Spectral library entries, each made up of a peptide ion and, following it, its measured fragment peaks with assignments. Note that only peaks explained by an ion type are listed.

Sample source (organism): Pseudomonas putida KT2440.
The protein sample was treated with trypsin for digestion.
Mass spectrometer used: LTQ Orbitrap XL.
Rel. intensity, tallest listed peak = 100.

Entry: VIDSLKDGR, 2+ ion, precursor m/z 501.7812
1) "185.164","100" = a2
2) "790.402","87" = y7
3) "86.097","69" = immonium L/I
4) "232.140","51" = y2
5) "72.081","44" = immonium V
6) "452.247","31" = y8^2
7) "395.706","24" = y7^2
8) "213.160","21" = b2
9) "675.370","17" = y6
10) "415.217","11" = b4
11) "475.264","4" = y4
How sure: almost certain

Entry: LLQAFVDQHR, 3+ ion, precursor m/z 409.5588
1) "86.097","100" = immonium L/I
2) "199.180","24" = a2
3) "242.149","13" = int(LQ)
4) "120.081","13" = immonium F
5) "110.071","10" = immonium H
6) "555.258","9" = y4
7) "175.118","8" = y1
8) "491.747","6" = y8-H2O^2
9) "654.330","5" = y5
10) "440.233","5" = y3
11) "227.175","4" = b2
12) "801.399","4" = y6
13) "101.071","3" = immonium Q
14) "872.426","1" = y7
How sure: almost certain